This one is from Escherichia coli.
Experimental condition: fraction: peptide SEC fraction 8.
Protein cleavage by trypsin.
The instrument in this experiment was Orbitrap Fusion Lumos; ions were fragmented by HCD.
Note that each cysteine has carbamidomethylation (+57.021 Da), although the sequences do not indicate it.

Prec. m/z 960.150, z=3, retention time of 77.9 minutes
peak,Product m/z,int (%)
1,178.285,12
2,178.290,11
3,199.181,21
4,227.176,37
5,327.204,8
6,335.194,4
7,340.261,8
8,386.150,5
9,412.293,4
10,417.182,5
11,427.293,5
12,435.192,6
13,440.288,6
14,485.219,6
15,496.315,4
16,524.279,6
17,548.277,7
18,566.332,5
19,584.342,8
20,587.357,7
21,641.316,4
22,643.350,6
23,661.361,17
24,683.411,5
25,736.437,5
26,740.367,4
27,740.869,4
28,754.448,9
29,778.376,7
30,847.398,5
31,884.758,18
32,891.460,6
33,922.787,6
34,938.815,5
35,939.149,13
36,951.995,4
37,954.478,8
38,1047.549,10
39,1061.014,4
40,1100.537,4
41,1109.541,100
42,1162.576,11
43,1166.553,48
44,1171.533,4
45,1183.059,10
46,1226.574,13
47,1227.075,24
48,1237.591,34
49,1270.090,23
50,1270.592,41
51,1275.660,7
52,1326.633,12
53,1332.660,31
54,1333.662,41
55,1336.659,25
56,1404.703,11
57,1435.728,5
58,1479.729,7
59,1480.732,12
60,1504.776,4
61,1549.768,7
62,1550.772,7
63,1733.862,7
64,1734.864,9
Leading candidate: ILLSSM[+15.9949]PGCAVTEVEIDGVLHE[+14.0157]YSTK [probable, 85%]
Molecular formula: C125H204N30O43S2
Monoisotopic mass: 2877.4140 Da
Intensity explained: 58%
Backbone bonds with an ion: 15 of 25
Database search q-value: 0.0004
Protein's organism: Escherichia coli
Precursor neutral mass: 2877.428 Da
Annotation:
  199.181 a(2)
  227.176 b(2)
  335.194 y(3)
  340.261 b(3)
  386.150 PGCA internal
  427.293 b(4)
  435.192 LSSM[+15.9949] internal
  485.219 PGCAV internal
  496.315 b(5)-H2O
  524.279 y(9)^2
  641.316 y(5)
  643.350 b(6)-H2O
  661.361 b(6)
  778.376 y(6)
  884.758 y(24)^3
  891.460 y(7)
  938.815 parent-CH4SO^3
  939.149 parent-CH4SO^3+i
  954.478 parent-NH3^3
  1047.549 y(9)
  1061.014 y(19)^2
  1100.537 y(20)-H2O^2
  1109.541 y(20)^2
  1162.576 y(10)
  1183.059 y(21)^2
  1226.574 y(22)^2
  1227.075 y(22)^2+i
  1270.090 y(23)^2
  1270.592 y(23)^2+i
  1275.660 y(11)
  1326.633 y(24)^2
  1404.703 y(12)
  1733.862 y(15)
  1734.864 y(15)+i